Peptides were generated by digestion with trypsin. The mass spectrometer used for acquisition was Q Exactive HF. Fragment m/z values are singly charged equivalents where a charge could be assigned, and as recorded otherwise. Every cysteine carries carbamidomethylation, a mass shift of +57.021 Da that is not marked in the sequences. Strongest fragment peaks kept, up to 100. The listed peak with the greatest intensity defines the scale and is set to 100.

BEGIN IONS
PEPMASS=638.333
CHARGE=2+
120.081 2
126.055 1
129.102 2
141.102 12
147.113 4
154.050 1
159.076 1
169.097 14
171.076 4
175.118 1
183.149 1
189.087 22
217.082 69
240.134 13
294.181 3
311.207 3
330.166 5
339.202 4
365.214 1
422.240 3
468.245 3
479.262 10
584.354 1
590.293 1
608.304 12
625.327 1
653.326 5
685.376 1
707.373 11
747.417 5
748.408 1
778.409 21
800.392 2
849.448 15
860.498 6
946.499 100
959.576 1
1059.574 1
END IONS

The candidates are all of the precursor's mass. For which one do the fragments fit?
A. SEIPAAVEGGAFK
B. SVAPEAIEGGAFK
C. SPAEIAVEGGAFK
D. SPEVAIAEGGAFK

Candidate A: SEIPAAVEGGAFK. Matches among the b and y ions: 13 for A, 6 for B, 8 for C and 6 for D.

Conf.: 99%
Fragment matches:
- y1, 147.113
- y2, 294.181
- y3, 365.214
- y4, 422.240
- y5, 479.262
- y6, 608.304
- y7, 707.373
- y8, 778.409
- y9, 849.448
- y10, 946.499
- y11, 1059.574
- b2, 217.082
- b3, 330.166
- y1-H2O, 129.102
- y6-H2O, 590.293
- a2, 189.087
- int. PA-CO, 141.102
- int. PA, 169.097
- int. PAA, 240.134
- int. PAAV, 339.202
- int. PAAVE, 468.245
- immonium F, 120.081